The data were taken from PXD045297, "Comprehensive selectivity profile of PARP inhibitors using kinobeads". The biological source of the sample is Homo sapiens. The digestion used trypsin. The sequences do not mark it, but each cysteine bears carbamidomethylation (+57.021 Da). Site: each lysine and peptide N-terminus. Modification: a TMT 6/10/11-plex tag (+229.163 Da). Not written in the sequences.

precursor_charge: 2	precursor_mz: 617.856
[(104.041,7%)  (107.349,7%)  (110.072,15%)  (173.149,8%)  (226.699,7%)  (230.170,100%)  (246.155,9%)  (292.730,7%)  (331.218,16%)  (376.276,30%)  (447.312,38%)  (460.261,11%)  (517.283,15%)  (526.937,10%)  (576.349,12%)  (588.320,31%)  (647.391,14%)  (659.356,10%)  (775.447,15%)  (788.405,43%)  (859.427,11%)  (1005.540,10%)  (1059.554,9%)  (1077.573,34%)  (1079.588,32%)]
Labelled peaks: cleaved tag 230.170; b6 788.405; y2 447.312; b4 588.320; y1 376.276; b1 331.218; b3 517.283; y6 775.447; y4 647.391; y3 576.349; b7 859.427; b2 460.261; b5 659.356
Interpretation: TEGAAEAK
Probability: 99%
Other candidates: n/a
PTMs: only the fixed ones
Intensity explained: 69%
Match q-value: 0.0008
Taxon: Homo sapiens
Precursor neutral mass: 1233.697 Da
Residues whose order the peaks leave open: none